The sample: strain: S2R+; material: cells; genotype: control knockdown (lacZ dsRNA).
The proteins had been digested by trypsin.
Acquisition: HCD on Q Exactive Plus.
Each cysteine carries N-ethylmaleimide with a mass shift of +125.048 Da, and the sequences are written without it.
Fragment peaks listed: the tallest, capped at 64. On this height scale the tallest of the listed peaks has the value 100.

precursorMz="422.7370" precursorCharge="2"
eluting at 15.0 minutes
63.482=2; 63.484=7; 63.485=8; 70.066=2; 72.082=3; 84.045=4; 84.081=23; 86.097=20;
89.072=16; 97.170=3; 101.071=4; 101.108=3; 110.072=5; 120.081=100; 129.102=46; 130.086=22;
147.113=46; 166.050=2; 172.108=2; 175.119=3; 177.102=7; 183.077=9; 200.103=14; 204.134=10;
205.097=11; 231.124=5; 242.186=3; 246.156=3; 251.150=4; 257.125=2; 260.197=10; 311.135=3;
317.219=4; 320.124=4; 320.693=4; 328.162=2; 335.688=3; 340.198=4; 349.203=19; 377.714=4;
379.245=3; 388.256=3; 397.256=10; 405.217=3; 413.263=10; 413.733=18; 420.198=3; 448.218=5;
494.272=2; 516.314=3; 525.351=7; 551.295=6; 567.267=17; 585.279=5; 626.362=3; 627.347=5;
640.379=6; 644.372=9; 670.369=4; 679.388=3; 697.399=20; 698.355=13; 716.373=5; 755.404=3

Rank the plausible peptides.
FGDKHIK
Match confidence: almost certain

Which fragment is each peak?
* 84.08 = K-NH3 immonium
* 86.10 = L/I immonium
* 101.11 = K immonium
* 110.07 = H immonium
* 120.08 = F immonium
* 129.10 = y1-H2O
* 130.09 = y1-NH3
* 147.11 = y1
* 177.10 = a2
* 205.10 = b2
* 242.19 = y2-H2O
* 251.15 = internal-HI
* 260.20 = y2
* 320.12 = b3
* 320.69 = y5²⁺
* 340.20 = y6-H2O²⁺
* 349.20 = y6²⁺
* 379.25 = y3-H2O
* 397.26 = y3
* 413.73 = p-H2O²⁺
* 448.22 = b4
* 494.27 = internal-DKHI
* 525.35 = y4
* 567.27 = b5-H2O
* 585.28 = b5
* 640.38 = y5
* 679.39 = y6-H2O
* 697.40 = y6

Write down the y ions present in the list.
y1, y2, y3, y4, y5 and y6.